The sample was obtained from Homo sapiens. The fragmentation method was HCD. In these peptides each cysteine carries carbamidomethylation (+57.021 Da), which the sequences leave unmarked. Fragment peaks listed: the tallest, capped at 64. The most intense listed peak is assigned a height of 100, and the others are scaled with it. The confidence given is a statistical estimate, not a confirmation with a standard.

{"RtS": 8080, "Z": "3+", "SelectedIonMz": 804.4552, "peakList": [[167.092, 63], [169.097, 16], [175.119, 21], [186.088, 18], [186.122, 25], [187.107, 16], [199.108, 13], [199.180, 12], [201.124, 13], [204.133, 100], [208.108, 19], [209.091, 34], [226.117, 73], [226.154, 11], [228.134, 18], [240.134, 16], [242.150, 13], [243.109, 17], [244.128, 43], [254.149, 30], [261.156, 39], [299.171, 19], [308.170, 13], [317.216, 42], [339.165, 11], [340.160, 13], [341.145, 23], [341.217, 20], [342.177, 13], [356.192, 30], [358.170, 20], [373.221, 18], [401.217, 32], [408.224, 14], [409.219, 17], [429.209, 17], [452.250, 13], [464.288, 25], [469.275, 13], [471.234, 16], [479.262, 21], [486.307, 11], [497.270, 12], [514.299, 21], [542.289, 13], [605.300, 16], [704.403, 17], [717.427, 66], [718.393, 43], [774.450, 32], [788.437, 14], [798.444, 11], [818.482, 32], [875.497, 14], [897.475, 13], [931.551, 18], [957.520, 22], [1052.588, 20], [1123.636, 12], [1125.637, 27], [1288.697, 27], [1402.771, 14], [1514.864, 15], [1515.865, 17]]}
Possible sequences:
  DKNALQNIILYHLTPGVFIGKG: good
PTMs: none
Formula: C112H179N29O30
Precursor error: +2.7 ppm
Intensity explained: 49%
Cleavages seen: 11 of 21
Protein match: Periostin (POSTN, Q15063)
Protein's organism: Homo sapiens
Measured neutral mass: 2410.344 Da
Peak labels:
y2 204.133
y3 261.156
y8 774.450
y9 875.497
y11 1125.637
y12 1288.697
y14 1514.864
b2 244.128
b3 358.170
b4 429.209
b5 542.289
b8 897.475
b10 1123.636
y2-18 186.122
y2-17 187.107
b2-18 226.117
b3-18 340.160
b3-17 341.145
b9-17(2+) 497.270
a5 514.299
prec-18(3+) 798.444
int(PGV) 254.149
int(NAL) 299.171
int(NII) 341.217
int(LQN) 356.192
int(PGVF) 401.217
int(LQNI) 469.275
y14 13C 1515.865